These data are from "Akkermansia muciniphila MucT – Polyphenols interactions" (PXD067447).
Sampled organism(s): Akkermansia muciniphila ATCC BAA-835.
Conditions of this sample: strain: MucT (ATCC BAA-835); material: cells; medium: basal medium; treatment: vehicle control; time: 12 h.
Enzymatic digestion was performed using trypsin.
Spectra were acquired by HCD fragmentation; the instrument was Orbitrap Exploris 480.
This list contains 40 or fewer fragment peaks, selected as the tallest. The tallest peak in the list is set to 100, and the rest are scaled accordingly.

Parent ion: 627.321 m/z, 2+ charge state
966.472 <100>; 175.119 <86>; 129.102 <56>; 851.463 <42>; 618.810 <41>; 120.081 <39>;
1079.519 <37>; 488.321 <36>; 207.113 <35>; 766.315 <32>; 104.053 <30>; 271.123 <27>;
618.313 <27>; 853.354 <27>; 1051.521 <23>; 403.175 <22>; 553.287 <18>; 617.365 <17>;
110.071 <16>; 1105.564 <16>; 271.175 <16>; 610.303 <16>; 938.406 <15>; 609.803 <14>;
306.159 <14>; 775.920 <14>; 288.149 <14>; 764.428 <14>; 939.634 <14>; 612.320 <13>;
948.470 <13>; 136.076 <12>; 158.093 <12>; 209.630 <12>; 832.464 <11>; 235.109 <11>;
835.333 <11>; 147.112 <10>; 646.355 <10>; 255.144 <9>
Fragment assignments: immonium M (104.053), immonium F (120.081), y1-NH3 (158.093), y1 (175.119), internal SF-CO (207.113), internal SF (235.109), b2-NH3 (271.123), y2-NH3 (271.175), b2 (288.149), b3 (403.175), y4 (488.321), y9-NH3^2+ (553.287), y5 (617.365), precursor-H2O^2+ (618.313), precursor-NH3^2+ (618.810), y6 (764.428), b6 (766.315), b7-H2O (835.333), y7 (851.463), b7 (853.354), y8-H2O (948.470), a9 (1051.521), b9 (1079.519), y9-NH3 (1105.564)
Putative IDs:
* MRDSFESLLR (confident)
Modified residues: none; Calculated monoisotopic mass: 1252.6234 Da; Share of listed intensity explained: 66%; Bonds covered: 7 of 9; From protein: cysteine desulfurase (Amuc_0470, B2UNT8); Residues: 258-267; Organism: Akkermansia muciniphila; Residues whose order the peaks leave open: M1-R2